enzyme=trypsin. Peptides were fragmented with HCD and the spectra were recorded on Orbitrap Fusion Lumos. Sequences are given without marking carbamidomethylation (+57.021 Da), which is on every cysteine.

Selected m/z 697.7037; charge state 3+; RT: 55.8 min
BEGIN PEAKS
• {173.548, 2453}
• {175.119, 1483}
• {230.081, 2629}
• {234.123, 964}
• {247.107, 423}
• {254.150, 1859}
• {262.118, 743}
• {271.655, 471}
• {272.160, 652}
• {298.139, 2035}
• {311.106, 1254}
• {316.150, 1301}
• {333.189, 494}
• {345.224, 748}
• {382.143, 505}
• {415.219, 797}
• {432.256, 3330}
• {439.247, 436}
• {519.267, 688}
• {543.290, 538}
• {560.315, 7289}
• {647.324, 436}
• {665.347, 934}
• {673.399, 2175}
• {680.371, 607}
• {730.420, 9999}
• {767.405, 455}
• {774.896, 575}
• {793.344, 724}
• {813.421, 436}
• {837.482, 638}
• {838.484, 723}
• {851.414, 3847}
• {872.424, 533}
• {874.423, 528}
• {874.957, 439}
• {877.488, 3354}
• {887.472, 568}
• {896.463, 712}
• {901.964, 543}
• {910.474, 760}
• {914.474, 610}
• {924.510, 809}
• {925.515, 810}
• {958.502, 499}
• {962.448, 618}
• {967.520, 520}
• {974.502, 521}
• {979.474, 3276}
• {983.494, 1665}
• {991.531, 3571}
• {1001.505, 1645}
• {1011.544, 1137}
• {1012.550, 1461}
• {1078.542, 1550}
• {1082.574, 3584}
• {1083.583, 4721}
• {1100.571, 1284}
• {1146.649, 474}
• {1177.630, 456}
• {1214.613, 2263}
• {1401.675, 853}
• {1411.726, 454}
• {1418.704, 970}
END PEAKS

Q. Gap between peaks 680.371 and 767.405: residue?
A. Here the gap is 87.034, a match for serine (S) with its residue mass of 87.032.

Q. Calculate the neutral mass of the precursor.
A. 2090.089 Da, found by subtracting 1.00728 from the m/z and multiplying the difference by 3.

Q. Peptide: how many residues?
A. It contains 20 residues.

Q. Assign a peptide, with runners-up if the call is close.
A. GTLASIHSFSVNFGIQSAVR 0.99

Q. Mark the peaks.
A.
mz,ion
730.420,y7
560.315,y5
991.531,y9
877.488,y8
432.256,y4
1214.613,b12
673.399,y6
254.150,b3-H2O
983.494,b10-H2O
1001.505,b10
175.119,y1
1100.571,b11
1418.704,b14
234.123,int NF-CO
1401.675,b14-NH3
910.474,y17++
345.224,y3
262.118,int NF
896.463,b9-H2O
272.160,b3
914.474,b9
680.371,b7
774.896,y14++
901.964,y17-NH3++
543.290,y5-NH3
974.502,y9-NH3
958.502,y18-NH3++
271.655,y5-H2O++
1177.630,y11
767.405,b8
1411.726,y13
874.957,y16++
439.247,y8++
Apparently also in the isolation window: YM[+15.9949]ASSYLTLTAR, 2+, precursor 696.84. Ions: b2 311.106, b3 382.143, y7 837.482, y8 924.510, y9 1011.544